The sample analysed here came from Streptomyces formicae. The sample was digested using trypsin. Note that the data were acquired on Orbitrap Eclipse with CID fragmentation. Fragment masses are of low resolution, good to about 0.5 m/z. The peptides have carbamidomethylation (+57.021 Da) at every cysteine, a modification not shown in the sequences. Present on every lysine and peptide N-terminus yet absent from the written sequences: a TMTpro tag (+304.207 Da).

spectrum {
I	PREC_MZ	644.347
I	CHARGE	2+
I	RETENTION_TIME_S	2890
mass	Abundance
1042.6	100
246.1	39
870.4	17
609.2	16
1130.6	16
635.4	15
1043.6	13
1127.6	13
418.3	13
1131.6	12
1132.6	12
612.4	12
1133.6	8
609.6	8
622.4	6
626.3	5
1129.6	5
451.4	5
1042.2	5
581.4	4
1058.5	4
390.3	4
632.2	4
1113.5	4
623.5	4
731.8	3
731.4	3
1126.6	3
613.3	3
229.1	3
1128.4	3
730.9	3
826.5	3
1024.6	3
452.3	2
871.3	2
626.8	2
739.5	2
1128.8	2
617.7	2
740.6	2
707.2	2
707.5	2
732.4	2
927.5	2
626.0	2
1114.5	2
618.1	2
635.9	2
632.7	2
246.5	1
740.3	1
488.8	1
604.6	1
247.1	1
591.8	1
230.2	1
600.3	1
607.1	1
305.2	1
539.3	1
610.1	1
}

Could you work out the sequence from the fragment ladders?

Precursor m/z = 644.347, charge = 2+, neutral mass = 1286.679 Da.

Series: b; read from: N-terminus; start: a proton (1.007):
b1 418.3: +417.3 = L/I with the terminal +304.21
b2 581.4: +163.1 = Y
b4 739.5: +158.1 = tentatively A + S, or G + T, order unknown
b5 826.5: +87.0 = S
b6 927.5: +101.0 = T
b7 1042.6: +115.1 = D
b8 1113.5: +70.9 = A
Beyond the last b ion, up to the whole peptide (MH+, less water): 156.2 = R

From these steps alone: LY(158.1 Da)STDAR. Any L could be I.

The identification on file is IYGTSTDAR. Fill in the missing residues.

- GT: calculated 158.069, observed 158.1
Peptide mass: 1286.679 Da (calculated).

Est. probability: 99%
Annotation:
- b7, 1042.6
- y2, 246.1
- y8, 870.4
- prec-18^2+, 635.4
- b7 iso1, 1043.6
- b1, 418.3
- b2, 581.4
- a1, 390.3
- y6-18, 632.2
- b8, 1113.5
- y2-17, 229.1
- b5, 826.5
- b7-18, 1024.6
- y8 iso1, 871.3
- b4, 739.5
- b6, 927.5
- b8 iso1, 1114.5